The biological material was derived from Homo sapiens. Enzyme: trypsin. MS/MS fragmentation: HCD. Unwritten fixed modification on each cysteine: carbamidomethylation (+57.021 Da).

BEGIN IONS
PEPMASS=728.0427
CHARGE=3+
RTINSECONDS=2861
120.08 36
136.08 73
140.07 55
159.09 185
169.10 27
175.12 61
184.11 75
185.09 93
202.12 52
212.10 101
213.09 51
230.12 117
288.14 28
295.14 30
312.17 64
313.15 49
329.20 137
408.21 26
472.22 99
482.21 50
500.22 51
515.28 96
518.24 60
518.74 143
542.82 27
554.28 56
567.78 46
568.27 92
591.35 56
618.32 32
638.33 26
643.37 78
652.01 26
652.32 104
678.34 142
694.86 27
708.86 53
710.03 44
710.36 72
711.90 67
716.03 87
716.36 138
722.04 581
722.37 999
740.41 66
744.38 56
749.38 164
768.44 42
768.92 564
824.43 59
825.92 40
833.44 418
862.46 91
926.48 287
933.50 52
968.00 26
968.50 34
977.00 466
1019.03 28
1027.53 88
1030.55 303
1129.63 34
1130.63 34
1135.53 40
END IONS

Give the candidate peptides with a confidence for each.
1) QTTWEGGHRVPALAYWPGR, probability 99%

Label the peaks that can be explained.
136.08 -> Y immonium, 159.09 -> W immonium, 169.10 -> int(PA), 175.12 -> y1, 202.12 -> a2, 212.10 -> b2-H2O, 213.09 -> b2-NH3, 230.12 -> b2, 288.14 -> int(TW), 312.17 -> y3-NH3, 313.15 -> b3-H2O, 329.20 -> y3, 408.21 -> int(GGHR), 500.22 -> b4-NH3, 515.28 -> y4, 518.24 -> b9-H2O 2+, 518.74 -> b9-NH3 2+, 567.78 -> b10-H2O 2+, 568.27 -> b10-NH3 2+, 643.37 -> y11 2+, 652.32 -> b12-NH3 2+, 678.34 -> y5, 708.86 -> b13-NH3 2+, 711.90 -> y12 2+, 722.04 -> prec-H2O 3+, 722.37 -> prec-NH3 3+, 740.41 -> y13 2+, 744.38 -> b14-NH3 2+, 749.38 -> y6, 768.92 -> y14 2+, 824.43 -> y15-H2O 2+, 825.92 -> b15-NH3 2+, 833.44 -> y15 2+, 862.46 -> y7, 926.48 -> y16 2+, 933.50 -> y8, 968.00 -> y17-H2O 2+, 968.50 -> y17-NH3 2+, 977.00 -> y17 2+, 1027.53 -> y18 2+, 1030.55 -> y9, 1129.63 -> y10, 1130.63 -> y10 isotope, 1135.53 -> b10-NH3

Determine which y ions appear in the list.
y1, y3, y4, y5, y6, y7, y8, y9, y10, y11, y12, y13, y14, y15, y16, y17 and y18.